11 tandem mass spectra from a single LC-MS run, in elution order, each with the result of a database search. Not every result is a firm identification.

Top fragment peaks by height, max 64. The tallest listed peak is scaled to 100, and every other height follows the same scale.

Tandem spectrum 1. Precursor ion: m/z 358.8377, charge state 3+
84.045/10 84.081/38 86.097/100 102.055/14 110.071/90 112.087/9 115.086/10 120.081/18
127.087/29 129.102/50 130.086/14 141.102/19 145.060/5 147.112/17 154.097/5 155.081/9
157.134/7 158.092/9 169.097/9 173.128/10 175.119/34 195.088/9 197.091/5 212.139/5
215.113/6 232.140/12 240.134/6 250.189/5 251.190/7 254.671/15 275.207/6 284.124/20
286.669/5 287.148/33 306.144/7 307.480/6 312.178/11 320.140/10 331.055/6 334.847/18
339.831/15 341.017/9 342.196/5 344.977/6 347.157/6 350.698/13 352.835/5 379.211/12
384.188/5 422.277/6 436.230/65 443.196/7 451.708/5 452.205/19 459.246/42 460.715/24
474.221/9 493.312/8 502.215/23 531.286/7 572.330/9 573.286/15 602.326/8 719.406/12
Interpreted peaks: y1 +R = 175.119; y2 +G = 232.140; y3 +F = 379.211; y4 +G = 436.230; y5 +H = 573.286; y5++ = 287.148; y7++ +GH = 384.188; y8++ +H(+15.99) = 460.715; y8+++ = 307.480; y9+++ +P = 339.831; b2 +GP = 155.081; b5 +H(+15.99)GH = 502.215; b6++ +H = 320.140; y1-NH3 = 158.092; y2-NH3 = 215.113; y8-NH3++ = 452.205; a2 = 127.087; a5 = 474.221; precursor-H2O+++ = 352.835; internal GH = 195.088; imm. H = 110.071; imm. R-NH3 = 112.087; imm. F = 120.081
Rank 1: GPH(+15.99)GHHGFGR (prob. 0.65) / GPHGH(+15.99)HGFGR (prob. 0.10)
The fragments leave the site open.

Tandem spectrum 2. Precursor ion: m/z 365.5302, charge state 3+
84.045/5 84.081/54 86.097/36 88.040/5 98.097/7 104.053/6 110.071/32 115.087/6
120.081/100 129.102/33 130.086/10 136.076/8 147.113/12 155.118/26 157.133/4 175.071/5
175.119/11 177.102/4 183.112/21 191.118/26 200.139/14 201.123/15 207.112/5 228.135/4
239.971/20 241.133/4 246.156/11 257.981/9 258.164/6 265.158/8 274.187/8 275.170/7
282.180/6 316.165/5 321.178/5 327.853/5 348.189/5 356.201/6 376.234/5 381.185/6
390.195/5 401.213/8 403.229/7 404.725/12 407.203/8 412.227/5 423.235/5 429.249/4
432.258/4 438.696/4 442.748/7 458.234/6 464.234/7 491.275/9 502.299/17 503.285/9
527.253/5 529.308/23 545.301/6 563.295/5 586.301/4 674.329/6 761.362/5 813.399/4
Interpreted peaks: y1 +K = 147.113; y3 +SS = 321.178; y4 +H = 458.234; y7 +FAH = 813.399; y7++ = 407.203; b2 +(+26.02)-VG = 183.112; b3 +V = 282.180; b4 +F = 429.249; y1-H2O = 129.102; y1-NH3 = 130.086; a1 = 98.097; a2 = 155.118; imm. K-NH3 = 84.081; imm. H = 110.071; imm. F = 120.081
Rank 1: (+26.02)-VGVFAHHSSK (prob. 0.65)

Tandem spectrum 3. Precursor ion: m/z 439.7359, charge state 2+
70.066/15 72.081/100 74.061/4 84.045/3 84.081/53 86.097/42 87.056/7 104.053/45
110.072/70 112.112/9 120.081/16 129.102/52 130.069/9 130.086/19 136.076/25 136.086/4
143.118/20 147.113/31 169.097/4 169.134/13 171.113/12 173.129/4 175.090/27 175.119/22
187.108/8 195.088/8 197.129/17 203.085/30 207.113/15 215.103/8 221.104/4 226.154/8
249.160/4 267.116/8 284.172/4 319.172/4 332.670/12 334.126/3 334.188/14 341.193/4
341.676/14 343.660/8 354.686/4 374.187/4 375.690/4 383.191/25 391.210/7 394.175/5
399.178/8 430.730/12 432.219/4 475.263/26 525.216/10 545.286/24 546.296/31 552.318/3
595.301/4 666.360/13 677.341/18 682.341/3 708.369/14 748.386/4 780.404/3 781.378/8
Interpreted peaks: y1 +K = 147.113; y2 +H = 284.172; y3 +G = 341.193; y5 +GF = 545.286; y6 +H = 682.341; y6++ = 341.676; b2 +(+26.02)-LG = 197.129; b3 +H = 334.188; b4 +G = 391.210; b6 +FG = 595.301; y1-H2O = 129.102; y1-NH3 = 130.086; a1 = 112.112; a2 = 169.134; precursor-H2O++ = 430.730; internal GHGF = 399.178; imm. K-NH3 = 84.081; imm. L/I = 86.097; imm. H = 110.072; imm. F = 120.081
Rank 1: (+26.02)-LGHGFGHK (prob. 0.75)

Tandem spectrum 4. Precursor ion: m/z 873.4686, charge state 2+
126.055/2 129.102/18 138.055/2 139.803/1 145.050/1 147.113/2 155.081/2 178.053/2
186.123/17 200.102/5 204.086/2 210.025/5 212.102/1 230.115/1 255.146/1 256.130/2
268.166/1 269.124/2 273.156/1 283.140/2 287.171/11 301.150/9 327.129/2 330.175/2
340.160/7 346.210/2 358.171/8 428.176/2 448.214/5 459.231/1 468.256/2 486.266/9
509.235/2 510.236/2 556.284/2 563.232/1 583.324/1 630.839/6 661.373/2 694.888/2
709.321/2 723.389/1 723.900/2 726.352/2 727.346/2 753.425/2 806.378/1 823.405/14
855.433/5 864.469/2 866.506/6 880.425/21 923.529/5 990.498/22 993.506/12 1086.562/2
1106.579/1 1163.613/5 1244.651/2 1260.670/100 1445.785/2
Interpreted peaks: y5 = 459.231; y6 +P = 556.284; y8 +P(+15.99)G = 726.352; y9 +P = 823.405; y10 +G = 880.425; y11 +L = 993.506; y13 +GL = 1163.613; y14 +P = 1260.670; y14++ = 630.839; y15++ +K = 694.888; y16 +G = 1445.785; y16++ = 723.389; b3 +AGA = 200.102; b4 +T = 301.150; b5 +G = 358.171; b6 +K = 486.266; b7 +P = 583.324; b9 +GL = 753.425; b10 +L = 866.506; b11 +G = 923.529; y8-NH3 = 709.321; y9-NH3 = 806.378; b4-H2O = 283.140; b5-H2O = 340.160; b6-H2O = 468.256; a4 = 273.156; a5 = 330.175; precursor-H2O++ = 864.469; internal PG = 155.081; internal GK = 186.123; internal GAT-H2O = 212.102; internal GAT = 230.115; internal PGL = 268.166; internal TGK = 287.171
Rank 1: AGATGKPGLLGPP(+15.99)GPP(+15.99)GGGR (prob. 0.70)

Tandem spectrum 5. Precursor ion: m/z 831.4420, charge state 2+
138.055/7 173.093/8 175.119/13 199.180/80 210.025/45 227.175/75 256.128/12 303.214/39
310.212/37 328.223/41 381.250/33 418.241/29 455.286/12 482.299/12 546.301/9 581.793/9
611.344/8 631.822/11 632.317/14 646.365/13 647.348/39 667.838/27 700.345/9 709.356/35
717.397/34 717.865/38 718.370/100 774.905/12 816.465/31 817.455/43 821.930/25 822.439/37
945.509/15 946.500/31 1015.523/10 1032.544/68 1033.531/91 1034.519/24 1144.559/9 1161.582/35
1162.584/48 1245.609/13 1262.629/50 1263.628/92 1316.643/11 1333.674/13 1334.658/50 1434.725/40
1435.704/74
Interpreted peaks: y2 +RK = 303.214; y3 +N(+0.98) = 418.241; y4 +Q = 546.301; y5 +T = 647.348; y7 +VA = 817.455; y8 +E = 946.500; y9 +S = 1033.531; y10 +E = 1162.584; y10++ = 581.793; y11 +T = 1263.628; y11++ = 632.317; y12 +A = 1334.658; y12++ = 667.838; y13 +T = 1435.704; y14++ +L = 774.905; b2 +LL = 227.175; b3 +T = 328.223; b10 = 1015.523; y10-H2O = 1144.559; y11-H2O = 1245.609; y12-H2O = 1316.643; y13-H2O++ = 709.356; b3-H2O = 310.212; b4-H2O = 381.250; b5-H2O = 482.299; b6-H2O = 611.344; a2 = 199.180; precursor-H2O++ = 822.439; internal TA = 173.093
Rank 1: LLTATESEVATQN(+0.98)RK (prob. 0.99)
Taxon: Drosophila melanogaster; Residues the ladder does not order: V9-A10, R14-K15

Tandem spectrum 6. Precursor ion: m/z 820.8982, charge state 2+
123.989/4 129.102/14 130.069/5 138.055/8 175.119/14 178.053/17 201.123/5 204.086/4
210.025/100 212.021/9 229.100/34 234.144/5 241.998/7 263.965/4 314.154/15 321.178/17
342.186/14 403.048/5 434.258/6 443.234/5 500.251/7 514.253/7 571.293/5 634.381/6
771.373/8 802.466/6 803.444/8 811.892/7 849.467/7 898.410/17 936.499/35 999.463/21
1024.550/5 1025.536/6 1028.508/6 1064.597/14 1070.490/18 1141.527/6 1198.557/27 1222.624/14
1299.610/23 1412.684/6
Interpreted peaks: y1 +R = 175.119; y9 = 898.410; y10 +T = 999.463; y11 +A = 1070.490; y12 +A = 1141.527; y13 +G = 1198.557; y14 +T = 1299.610; y15 +L = 1412.684; b2 +(+26.02)-MA = 229.100; b3 +L = 342.186; b4 +T = 443.234; b5 +G = 500.251; b6 +A = 571.293; a1 = 130.069; precursor-H2O++ = 811.892
Rank 1: (+26.02)-MALTGAATGNSSSHGPR (prob. 0.80)

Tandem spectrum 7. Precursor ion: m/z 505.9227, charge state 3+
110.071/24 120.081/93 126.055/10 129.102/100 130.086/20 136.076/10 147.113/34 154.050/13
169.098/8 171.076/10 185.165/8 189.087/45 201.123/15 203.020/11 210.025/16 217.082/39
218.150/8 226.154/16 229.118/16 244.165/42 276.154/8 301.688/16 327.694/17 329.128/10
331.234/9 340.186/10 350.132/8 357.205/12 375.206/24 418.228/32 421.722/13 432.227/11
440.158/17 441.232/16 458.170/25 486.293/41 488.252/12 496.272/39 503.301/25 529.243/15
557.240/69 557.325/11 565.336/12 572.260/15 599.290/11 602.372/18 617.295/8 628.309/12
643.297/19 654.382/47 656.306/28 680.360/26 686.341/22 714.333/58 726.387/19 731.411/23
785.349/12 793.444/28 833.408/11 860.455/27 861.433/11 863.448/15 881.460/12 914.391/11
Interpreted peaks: y1 +K = 147.113; y2 +P = 244.165; y3 +M = 375.206; y4 +K = 503.301; y5 +V = 602.372; y5++ = 301.688; y6 +E = 731.411; y7 +E = 860.455; b3 +C(+39.99)GK = 329.128; b4 +E = 458.170; b5 +V = 557.240; b6 +V = 656.306; b7 +E = 785.349; b8 +E = 914.391; y1-H2O = 129.102; y1-NH3 = 130.086; y2-H2O = 226.154; y6-H2O++ = 357.205; y7-H2O++ = 421.722; b4-H2O = 440.158; a5 = 529.243; a6 = 628.309; internal EVKM = 488.252
Rank 1: C(+39.99)GKEVVEEVKMPK (prob. 0.70)

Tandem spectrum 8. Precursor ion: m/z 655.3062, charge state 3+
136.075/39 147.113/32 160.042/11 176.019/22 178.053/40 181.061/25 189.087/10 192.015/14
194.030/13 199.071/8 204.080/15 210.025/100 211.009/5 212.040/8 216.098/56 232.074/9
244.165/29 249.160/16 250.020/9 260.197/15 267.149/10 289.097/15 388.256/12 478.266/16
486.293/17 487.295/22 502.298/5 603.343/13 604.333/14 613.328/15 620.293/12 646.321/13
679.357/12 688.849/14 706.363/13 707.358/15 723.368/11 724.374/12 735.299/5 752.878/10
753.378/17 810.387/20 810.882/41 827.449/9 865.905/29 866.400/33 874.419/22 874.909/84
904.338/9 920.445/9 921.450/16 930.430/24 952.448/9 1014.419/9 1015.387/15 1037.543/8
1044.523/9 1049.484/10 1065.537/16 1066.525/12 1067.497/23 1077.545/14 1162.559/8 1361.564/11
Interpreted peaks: y1 +K = 147.113; y2 +L = 260.197; y3 +Q = 388.256; y4 +N = 502.298; y5 +T = 603.343; y11++ = 688.849; y13++ +DE = 810.882; y14++ +Q = 874.909; b2 +SQ = 216.098; b11 = 1361.564; y14-H2O++ = 865.905; y14-NH3++ = 866.400; y15-NH3++ = 930.430; b2-NH3 = 199.071
Rank 1: SQQDEERMDQ(+0.98)LTNQLK (prob. 0.60) / SQQ(+0.98)DEERMDQLTNQLK (prob. 0.30)
The fragments leave the site open.
Taxon: Drosophila melanogaster

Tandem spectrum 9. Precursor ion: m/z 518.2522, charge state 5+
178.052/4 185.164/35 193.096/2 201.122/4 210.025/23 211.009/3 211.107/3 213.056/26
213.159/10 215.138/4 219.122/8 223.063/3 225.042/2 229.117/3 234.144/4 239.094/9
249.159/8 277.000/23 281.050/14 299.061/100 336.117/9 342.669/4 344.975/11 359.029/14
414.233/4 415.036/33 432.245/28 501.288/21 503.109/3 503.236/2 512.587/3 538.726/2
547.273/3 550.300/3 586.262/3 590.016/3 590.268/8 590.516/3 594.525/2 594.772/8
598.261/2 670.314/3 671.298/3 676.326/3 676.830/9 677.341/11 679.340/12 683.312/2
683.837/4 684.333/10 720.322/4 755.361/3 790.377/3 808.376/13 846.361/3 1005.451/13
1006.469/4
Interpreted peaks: y2 +SK = 234.144; y4 +PT = 432.245; y5 +D = 547.273; y6 +H = 684.333; y6++ = 342.669; y7 +A = 755.361; y9 +SY = 1005.451; y9++ = 503.236; y12++ +TFI = 683.837; b2 +VL = 213.159; y4-H2O = 414.233; a2 = 185.164; internal YGD = 336.117
Rank 1: VLYGDLHNN(+0.98)GHTFISYAHDPTSK (prob. 0.50) / VLYGDLHNNGHTFISYAHDPTSK isolated at M+1 (prob. 0.30) / VLYGDLHN(+0.98)NGHTFISYAHDPTSK (prob. 0.10)
Deamidation and a 13C precursor both add about 1 Da.
Taxon: Drosophila melanogaster

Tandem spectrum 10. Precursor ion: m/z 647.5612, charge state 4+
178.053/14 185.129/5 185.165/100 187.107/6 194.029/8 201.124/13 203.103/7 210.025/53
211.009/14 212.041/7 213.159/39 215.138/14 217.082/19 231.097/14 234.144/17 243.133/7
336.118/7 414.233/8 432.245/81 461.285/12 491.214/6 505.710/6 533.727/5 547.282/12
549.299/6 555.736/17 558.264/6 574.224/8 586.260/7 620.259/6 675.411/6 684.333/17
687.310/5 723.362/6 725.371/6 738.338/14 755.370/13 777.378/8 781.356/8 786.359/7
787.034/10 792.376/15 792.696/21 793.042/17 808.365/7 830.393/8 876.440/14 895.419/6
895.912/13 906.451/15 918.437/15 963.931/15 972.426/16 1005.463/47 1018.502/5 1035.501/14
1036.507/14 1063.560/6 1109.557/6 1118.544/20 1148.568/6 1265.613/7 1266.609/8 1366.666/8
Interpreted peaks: y2 +SK = 234.144; y4 +PT = 432.245; y6 +HD = 684.333; y7 +A = 755.370; y8 +Y = 918.437; y9 +S = 1005.463; y10 +I = 1118.544; y11 +F = 1265.613; y12 +T = 1366.666; y16++ = 895.419; y17++ +H = 963.931; b2 +VL = 213.159; y4-H2O = 414.233; y7-NH3 = 738.338; a2 = 185.165; internal IS = 201.124; internal YGD = 336.118; y11 13C = 1266.609
Rank 1: VLYGDLHNN(+0.98)GHTFISYAHDPTSK (prob. 0.80) / VLYGDLHN(+0.98)NGHTFISYAHDPTSK (prob. 0.15)
The fragments leave the site open.
Taxon: Drosophila melanogaster

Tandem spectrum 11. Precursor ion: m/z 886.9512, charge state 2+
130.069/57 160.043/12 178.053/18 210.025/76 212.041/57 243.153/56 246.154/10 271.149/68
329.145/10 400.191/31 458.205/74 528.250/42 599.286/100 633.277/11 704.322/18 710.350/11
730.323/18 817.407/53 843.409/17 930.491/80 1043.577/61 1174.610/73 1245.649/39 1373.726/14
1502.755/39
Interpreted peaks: y2 +AR = 246.154; y5 +EEE = 633.277; y6 +A = 704.322; y7 +L = 817.407; y8 +L = 930.491; y9 +I = 1043.577; y10 +M = 1174.610; y11 +A = 1245.649; y12 +Q = 1373.726; y13 +E = 1502.755; b2 +(+26.02)-ML = 271.149; b3 +E = 400.191; b4 +Q = 528.250; b5 +A = 599.286; b6 +M = 730.323; b7 +I = 843.409; a1 = 130.069; a2 = 243.153; internal EQA = 329.145
Rank 1: (+26.02)-MLEQAMILLAEEEAR (prob. 0.85)
Taxon: Drosophila melanogaster; Residues the ladder does not order: M1-L2, A14-R15

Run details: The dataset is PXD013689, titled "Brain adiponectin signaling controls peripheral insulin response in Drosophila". In terms of species, the sample is from Drosophila melanogaster. Proteins were proteolysed with trypsin. Spectra were acquired on Q Exactive.